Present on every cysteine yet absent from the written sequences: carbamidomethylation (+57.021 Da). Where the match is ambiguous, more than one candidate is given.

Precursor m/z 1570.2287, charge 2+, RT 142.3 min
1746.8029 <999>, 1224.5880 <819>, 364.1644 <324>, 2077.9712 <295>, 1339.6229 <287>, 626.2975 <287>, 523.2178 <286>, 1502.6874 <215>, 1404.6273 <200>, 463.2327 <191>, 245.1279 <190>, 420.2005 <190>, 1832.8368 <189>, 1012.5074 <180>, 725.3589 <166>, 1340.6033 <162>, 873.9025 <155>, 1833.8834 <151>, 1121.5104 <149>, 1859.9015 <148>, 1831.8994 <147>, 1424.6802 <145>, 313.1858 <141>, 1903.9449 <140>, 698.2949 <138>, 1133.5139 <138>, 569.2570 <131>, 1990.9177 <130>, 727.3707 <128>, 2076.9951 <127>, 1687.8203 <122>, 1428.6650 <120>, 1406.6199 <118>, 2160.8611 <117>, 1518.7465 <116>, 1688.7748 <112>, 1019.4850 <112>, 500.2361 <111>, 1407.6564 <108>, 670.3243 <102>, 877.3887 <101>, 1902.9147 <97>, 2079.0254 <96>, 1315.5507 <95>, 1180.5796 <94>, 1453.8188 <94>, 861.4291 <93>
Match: NTESLFEELSSAGSGLIGDVDEGADLLGMGR
Confidence: probable, 90%
Modified residues: none | Formula: C131H211N35O52S | Calculated monoisotopic mass: 3138.4663 Da | Precursor mass error: -7.5 ppm | Share of listed intensity explained: 21% | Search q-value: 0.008 | Order not shown by the fragments: N1-F6, E7-L9, G13-S14, G15-I17, G18-V20, D21-L27, G28-R31
Explained peaks: 420.2005 [y4+], 1133.5139 [y11+], 1224.5880 [y25++], 1404.6273 [y14+], 1687.8203 [y17+], 1831.8994 [y19+], 1902.9147 [y20+], 2076.9951 [y22+]

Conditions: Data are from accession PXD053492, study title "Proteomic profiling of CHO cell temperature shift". The material is from Cricetulus griseus. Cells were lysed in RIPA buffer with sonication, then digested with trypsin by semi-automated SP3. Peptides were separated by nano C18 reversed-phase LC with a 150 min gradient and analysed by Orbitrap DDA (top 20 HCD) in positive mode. The proteins were cleaved with trypsin. The instrument was Orbitrap Eclipse, and the fragmentation method was HCD.